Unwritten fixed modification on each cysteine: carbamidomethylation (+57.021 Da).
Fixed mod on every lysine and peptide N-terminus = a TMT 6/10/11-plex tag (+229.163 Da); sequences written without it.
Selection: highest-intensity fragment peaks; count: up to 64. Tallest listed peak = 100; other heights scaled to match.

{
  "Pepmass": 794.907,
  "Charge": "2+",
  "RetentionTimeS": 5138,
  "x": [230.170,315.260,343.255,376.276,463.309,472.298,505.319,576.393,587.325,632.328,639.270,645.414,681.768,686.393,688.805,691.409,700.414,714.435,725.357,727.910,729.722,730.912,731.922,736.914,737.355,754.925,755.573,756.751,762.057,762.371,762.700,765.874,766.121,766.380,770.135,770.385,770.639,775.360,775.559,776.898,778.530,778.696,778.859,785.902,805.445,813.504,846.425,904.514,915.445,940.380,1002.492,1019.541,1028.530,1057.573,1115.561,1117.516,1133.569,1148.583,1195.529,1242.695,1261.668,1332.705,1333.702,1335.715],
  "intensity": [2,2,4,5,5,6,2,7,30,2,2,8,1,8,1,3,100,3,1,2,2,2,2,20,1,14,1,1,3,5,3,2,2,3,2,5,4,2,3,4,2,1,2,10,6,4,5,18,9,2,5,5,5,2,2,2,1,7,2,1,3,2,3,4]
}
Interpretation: IEDVCS[Phospho]LSK (99%)
Chemical formula: C59[13C]8H116N13[15N]2O24PS
Explained intensity: 40%
Bonds covered: 8 of 8
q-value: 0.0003
Protein match: Uncharacterized protein (PF3D7_0606000, C6KSQ8)
Protein's organism: Plasmodium falciparum
Residues whose order the peaks leave open: none
Assignments:
mz,ion
230.170,tag ion
315.260,a1
343.255,b1
376.276,y1
463.309,y2
472.298,b2
576.393,y3
587.325,b3
645.414,y4-H3PO4
686.393,b4
785.902,p-H2O++
805.445,y5-H3PO4
846.425,b5
904.514,y6-H3PO4
915.445,b6-H3PO4
1002.492,y6
1019.541,y7-H3PO4
1028.530,b7-H3PO4
1115.561,b8-H3PO4
1117.516,y7
1148.583,y8-H3PO4
1195.529,b8-H2O

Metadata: The sample derives from Plasmodium falciparum 3D7. Experimental condition: strain: 3D7 DiCre PP7-HA:loxP; material: schizonts (saponin-lysed parasite pellet); medium: RPMI 1640 with Albumax II in human erythrocytes; extract: SMOAC phosphopeptide enrichment, basic reversed-phase fractionation; tmt channels: vehicle (DMSO) vs rapamycin-induced PP7 disruption, 5 each; fraction: fraction 4. Proteolytic enzyme: trypsin. Fragmentation: CID; instrument: Orbitrap Eclipse.